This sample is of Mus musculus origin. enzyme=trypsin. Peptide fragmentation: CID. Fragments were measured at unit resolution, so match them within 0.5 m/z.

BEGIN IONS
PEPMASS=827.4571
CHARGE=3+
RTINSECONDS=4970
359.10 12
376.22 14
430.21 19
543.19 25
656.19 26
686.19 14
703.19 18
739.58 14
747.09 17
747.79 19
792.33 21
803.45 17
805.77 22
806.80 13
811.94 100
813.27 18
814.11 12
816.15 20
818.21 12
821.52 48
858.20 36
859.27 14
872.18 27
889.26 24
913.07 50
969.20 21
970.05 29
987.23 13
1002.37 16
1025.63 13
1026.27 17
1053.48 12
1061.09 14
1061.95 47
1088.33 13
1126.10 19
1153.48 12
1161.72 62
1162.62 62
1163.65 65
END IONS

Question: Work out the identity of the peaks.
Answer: y_1 (376.22); y_4 (703.19); y_6 (1002.37); y_10++ (747.79); y_11++ (811.94); y_13++ (913.07); y_15++ (1026.27); y_16++ (1061.95); b_1 (359.10); b_2 (430.21); b_3 (543.19); b_4 (656.19); b_6 (858.20); b_7 (987.23); b_8 (1088.33); b_11++ (739.58); y_4-NH3 (686.19); y_5 or b_13++ (889.26); y_14++ or b_7-H2O (969.20); precursor-H2O+++ (821.52); b_6 13C (859.27)

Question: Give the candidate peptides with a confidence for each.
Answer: (tmt)-EALLSDETYNIIWGNRK(tmt) (0.99)

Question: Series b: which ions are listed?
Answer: b1, b2, b3, b4, b6, b7, b8 and b11.